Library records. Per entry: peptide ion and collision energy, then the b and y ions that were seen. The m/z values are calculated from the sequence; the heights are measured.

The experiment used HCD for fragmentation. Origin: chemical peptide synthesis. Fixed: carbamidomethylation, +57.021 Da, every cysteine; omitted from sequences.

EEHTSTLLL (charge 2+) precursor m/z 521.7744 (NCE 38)
132.102 <999> y1+,
245.186 <454> y2+,
396.151 <555> b3+,
497.199 <489> b4+,
584.231 <175> b5+,
685.279 <498> b6+,
798.363 <309> b7+,
911.447 <30> b8+

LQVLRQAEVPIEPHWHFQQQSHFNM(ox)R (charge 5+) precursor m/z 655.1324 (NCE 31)
175.119 <87> y1+,
242.150 <999> b2+,
305.705 <13> b5++,
322.154 <9> y2+,
341.218 <112> b3+,
355.163 <12> y8+++,
360.666 <89> y5++,
369.735 <70> b6++,
404.182 <65> y6++,
405.253 <73> b7++,
436.197 <91> y3+,
468.211 <30> y7++,
469.775 <218> b8++,
492.558 <34> y11+++,
532.241 <47> y8++,
554.585 <49> y12+++,
567.835 <19> b10++,
583.266 <155> y4+,
596.270 <42> y9++,
600.271 <161> y13+++,
610.404 <45> b5+,
632.622 <614> y14+++,
669.804 <108> y10++,
675.636 <51> y15+++,
713.331 <83> y16+++,
720.325 <95> y5+,
738.333 <216> y11++,
745.682 <589> y17+++,
778.704 <28> y18+++,
807.357 <98> y6+,
809.499 <54> b7+,
831.373 <198> y12++,
899.903 <71> y13++,
935.415 <47> y7+,
938.542 <444> b8+,
948.429 <286> y14++,
1012.950 <56> y15++,
1037.610 <167> b9+,
1063.474 <24> y8+,
1069.492 <32> y16++,
1118.019 <91> y17++,
1191.532 <19> y9+,
1338.601 <16> y10+

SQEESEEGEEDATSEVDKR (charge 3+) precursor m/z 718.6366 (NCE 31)
175.119 <369> y1+,
216.098 <999> b2+,
303.214 <762> y2+,
345.140 <470> b3+,
418.241 <130> y3+,
517.309 <147> y4+,
575.273 <107> y10++,
646.352 <153> y5+,
668.305 <377> y12++,
732.826 <228> y13++,
797.347 <210> y14++,
834.432 <381> y7+,
840.863 <405> y15++,
905.385 <251> y16++,
969.906 <496> y17++,
1020.496 <295> y9+,
1149.538 <209> y10+,
1335.602 <220> y12+

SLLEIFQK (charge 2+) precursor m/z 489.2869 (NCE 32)
147.113 <134> y1+,
201.123 <999> b2+,
268.166 <2> y4++,
275.171 <312> y2+,
314.207 <117> b3+,
389.229 <141> y6++,
422.240 <567> y3+,
443.250 <60> b4+,
445.771 <5> y7++,
535.324 <503> y4+,
556.334 <7> b5+,
664.366 <579> y5+,
777.451 <998> y6+,
890.535 <18> y7+